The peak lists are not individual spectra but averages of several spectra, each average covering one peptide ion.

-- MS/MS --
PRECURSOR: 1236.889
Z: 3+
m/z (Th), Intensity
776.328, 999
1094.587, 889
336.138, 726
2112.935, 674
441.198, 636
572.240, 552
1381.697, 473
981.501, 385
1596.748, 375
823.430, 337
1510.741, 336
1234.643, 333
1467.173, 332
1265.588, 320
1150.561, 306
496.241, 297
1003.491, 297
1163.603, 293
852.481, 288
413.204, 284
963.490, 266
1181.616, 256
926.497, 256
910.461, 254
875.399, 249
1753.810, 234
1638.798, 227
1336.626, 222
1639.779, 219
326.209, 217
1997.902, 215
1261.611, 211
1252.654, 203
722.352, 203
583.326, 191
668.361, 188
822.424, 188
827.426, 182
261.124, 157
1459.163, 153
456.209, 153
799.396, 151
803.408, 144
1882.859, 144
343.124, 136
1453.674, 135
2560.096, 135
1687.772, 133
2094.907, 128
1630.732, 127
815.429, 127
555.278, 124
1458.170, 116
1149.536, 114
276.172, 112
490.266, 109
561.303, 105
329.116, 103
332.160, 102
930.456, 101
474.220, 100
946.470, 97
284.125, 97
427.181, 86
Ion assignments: y_2 +MW 336.138, y_6 776.328, y_7 +V 875.399, y_8 +K 1003.491, y_9 +F 1150.561, y_10 +D 1265.588, y_11 +A 1336.626, y_13 +PY 1596.748, b_5 474.220, b_8 +VLH 823.430, b_9 +S 910.461, b_10 +A 981.501, b_11 +L 1094.587, b_12 +S 1181.616, b_13 +A 1252.654, b_14 +E 1381.697, b_15 +E 1510.741, b_16 +Q 1638.798, b_17 +D 1753.810, b_18 +E 1882.859, b_19 +D 1997.902, b_20 +D 2112.935, b_27^2 1467.173, b_30^2 +PDD 1630.732, b_4-18 343.124, b_5-18 456.209, b_6-18 555.278, b_7-18 668.361, b_10-18 963.490, b_12-18 1163.603, b_13-18 1234.643, b_20-18 2094.907, b_27-18^2 1458.170, internal PY 261.124, internal FK 276.172, internal PYA 332.160, internal VPDD 427.181, internal PDDL 441.198, internal DFKV 490.266, internal PDDLM 572.240, internal PYADFK 722.352, b_16 13C 1639.779
Hits: {"DASSIVLHSALSAEEQDEDDPYADFKVPDDLMW": "near certain"}
PTMs: none | Calculated monoisotopic mass: 3707.6461 Da | Matched intensity: 77% | Bond coverage: 22 of 32 | Order not shown by the fragments: D1-I5, V6-H8, P21-Y22, P28-D30, M32-W33

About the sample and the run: The sample is from Escherichia coli. MS/MS fragmentation: HCD.